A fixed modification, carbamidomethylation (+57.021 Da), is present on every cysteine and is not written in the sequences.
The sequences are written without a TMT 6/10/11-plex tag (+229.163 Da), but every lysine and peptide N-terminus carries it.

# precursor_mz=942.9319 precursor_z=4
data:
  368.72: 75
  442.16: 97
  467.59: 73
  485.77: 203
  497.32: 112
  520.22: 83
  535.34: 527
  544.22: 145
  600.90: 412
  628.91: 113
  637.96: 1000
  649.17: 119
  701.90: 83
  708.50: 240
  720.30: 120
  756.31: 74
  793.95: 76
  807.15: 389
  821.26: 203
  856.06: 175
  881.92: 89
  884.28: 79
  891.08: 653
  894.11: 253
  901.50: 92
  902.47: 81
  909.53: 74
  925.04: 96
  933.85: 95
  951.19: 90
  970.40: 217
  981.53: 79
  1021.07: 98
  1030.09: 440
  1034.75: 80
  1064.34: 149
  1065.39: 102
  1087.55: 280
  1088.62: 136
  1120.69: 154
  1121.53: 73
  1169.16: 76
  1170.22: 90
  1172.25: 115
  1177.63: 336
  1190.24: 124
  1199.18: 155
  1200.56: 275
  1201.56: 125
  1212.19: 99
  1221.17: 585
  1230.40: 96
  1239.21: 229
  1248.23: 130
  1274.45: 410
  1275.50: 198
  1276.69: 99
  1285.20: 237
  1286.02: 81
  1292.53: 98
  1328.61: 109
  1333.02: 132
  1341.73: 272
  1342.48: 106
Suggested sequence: APVSSTESVIQS(ph)NTPT(ph)PPPSQPLNETAEEESR (weak); or APVSSTESVIQSNT(ph)PT(ph)PPPSQPLNETAEEESR (weak); or APVSSTESVIQS(ph)NT(ph)PTPPPSQPLNETAEEESR (very weak)
The fragments leave the site open.
Protein's organism: Homo sapiens
Fragment assignments (first sequence): 520.22 = y4, 649.17 = y5, 720.30 = y6, 821.26 = y7, 1064.34 = y9, 1177.63 = y10, 1274.45 = y11, 637.96 = y11++, 701.90 = y12++, 793.95 = y14++, 891.08 = y16++, 981.53 = y17++, 1030.09 = y18++, 1221.17 = y21++, 1285.20 = y22++, 1341.73 = y23++, 497.32 = b3, 901.50 = b7, 1087.55 = b9, 1200.56 = b10, 600.90 = b10++, 1328.61 = b11, 1248.23 = b21++, 1292.53 = y23-H3PO4++, 970.40 = b8-H2O, 756.31 = b13-H3PO4++, 1199.18 = b21-H3PO4++, 1239.21 = b21-H2O++, 1065.39 = y9 iso1, 1088.62 = b9 iso1, 1201.56 = b10 iso1, 1275.50 = y11 iso1

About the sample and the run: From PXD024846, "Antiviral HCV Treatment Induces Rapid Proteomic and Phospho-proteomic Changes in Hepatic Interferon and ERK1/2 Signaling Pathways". This one is from Homo sapiens. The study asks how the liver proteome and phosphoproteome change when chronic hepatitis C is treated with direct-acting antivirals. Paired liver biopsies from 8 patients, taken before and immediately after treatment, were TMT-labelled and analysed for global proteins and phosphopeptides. Experimental condition: material: liver biopsy; clinical group: chronic hepatitis C virus infection; treatment: before and after direct-acting antiviral therapy mixed in TMT plex. Run on Orbitrap Fusion. Fragment masses are of low resolution, good to about 0.5 m/z.